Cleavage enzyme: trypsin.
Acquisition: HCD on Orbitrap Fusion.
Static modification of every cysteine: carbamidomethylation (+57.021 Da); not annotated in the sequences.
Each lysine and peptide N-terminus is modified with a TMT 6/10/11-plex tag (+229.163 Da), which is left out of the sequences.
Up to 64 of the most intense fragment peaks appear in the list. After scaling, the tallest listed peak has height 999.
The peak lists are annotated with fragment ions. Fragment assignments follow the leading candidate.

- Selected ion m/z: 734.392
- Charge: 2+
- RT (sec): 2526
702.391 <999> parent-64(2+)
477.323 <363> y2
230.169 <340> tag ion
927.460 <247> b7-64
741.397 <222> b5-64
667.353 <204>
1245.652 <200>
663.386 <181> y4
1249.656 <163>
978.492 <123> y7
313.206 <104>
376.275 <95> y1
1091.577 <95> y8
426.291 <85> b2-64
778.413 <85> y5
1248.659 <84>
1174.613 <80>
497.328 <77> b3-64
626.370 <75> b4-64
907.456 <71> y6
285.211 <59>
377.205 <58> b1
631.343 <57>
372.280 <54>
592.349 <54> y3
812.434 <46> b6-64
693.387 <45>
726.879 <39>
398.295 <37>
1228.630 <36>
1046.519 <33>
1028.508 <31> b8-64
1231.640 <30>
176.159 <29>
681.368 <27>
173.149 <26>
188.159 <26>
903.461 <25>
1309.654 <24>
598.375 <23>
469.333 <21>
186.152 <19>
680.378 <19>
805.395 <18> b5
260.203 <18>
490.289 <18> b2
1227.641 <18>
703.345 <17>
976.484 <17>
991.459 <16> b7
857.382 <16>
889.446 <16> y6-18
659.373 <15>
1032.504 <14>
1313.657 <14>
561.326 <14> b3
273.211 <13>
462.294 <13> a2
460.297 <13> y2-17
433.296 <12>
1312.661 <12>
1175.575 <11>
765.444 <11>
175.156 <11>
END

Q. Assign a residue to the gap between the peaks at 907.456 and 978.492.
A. The difference is 71.036, which corresponds to alanine (A), residue mass 71.037.

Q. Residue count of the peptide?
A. It has 9 residues.

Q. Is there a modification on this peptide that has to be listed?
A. Yes. Modification list: oxidation on M1.

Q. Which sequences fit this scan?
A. M(ox)LAEDADTK (prob. 0.99)